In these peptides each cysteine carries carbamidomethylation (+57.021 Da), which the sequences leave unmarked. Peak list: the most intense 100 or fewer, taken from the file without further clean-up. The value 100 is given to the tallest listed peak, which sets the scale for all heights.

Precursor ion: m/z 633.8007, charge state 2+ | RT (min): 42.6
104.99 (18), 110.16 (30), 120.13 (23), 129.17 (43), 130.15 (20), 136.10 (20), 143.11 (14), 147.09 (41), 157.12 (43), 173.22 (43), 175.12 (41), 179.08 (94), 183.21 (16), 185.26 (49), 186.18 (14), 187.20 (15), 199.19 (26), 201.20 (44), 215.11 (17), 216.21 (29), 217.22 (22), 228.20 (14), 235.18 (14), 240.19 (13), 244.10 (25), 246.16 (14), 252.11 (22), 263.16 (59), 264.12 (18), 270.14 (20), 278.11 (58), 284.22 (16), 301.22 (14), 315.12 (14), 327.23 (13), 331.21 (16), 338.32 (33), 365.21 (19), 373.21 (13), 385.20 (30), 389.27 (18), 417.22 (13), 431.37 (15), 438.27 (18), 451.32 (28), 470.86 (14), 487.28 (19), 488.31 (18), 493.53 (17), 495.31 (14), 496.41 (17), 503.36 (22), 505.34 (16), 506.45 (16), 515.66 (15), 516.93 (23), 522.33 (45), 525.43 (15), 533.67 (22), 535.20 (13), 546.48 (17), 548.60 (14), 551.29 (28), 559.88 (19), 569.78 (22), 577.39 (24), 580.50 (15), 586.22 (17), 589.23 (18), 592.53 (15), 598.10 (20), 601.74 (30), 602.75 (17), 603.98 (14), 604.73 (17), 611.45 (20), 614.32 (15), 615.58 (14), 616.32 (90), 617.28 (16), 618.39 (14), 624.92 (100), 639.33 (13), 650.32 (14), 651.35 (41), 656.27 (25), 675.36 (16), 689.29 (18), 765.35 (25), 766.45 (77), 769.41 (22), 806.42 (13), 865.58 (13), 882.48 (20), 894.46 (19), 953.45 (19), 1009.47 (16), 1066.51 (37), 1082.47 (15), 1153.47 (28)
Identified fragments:
175.12 → y(1) +R
338.32 → y(2) +Y
451.32 → y(3) +I
522.33 → y(4) +A
651.35 → y(5) +E
766.45 → y(6) +D
894.46 → y(7) +Q
1009.47 → y(8) +N[Deamidated]
1066.51 → y(9) +G
1153.47 → y(10) +S
577.39 → y(10)(2+)
201.20 → b(2) +LS
373.21 → b(4) +GN[Deamidated]
616.32 → b(6) +QD
157.12 → y(1)-H2O
183.21 → b(2)-H2O
240.19 → b(3)-H2O
173.22 → a(2)
505.34 → y(4)-NH3 or y(8)(2+)
624.92 → precursor-H2O(2+)
136.10 → imm. Y
617.28 → b(6) 13C
Proposed peptide: LSGN[Deamidated]QDEAIYR
Confidence: 0.65
Also possible: LSGN[Deamidated]QDEALYR 0.30

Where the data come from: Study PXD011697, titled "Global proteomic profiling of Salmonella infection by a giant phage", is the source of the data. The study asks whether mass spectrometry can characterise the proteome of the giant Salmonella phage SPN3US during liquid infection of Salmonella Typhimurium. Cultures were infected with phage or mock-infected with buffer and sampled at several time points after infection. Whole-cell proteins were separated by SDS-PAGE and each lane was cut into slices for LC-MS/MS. Sample details: organism: Salmonella enterica serovar Typhimurium; material: cells; medium: M9CA medium with glucose. The proteins were cleaved with trypsin. Instrument = Orbitrap Fusion Lumos. Fragments were measured at unit resolution, so match them within 0.5 m/z.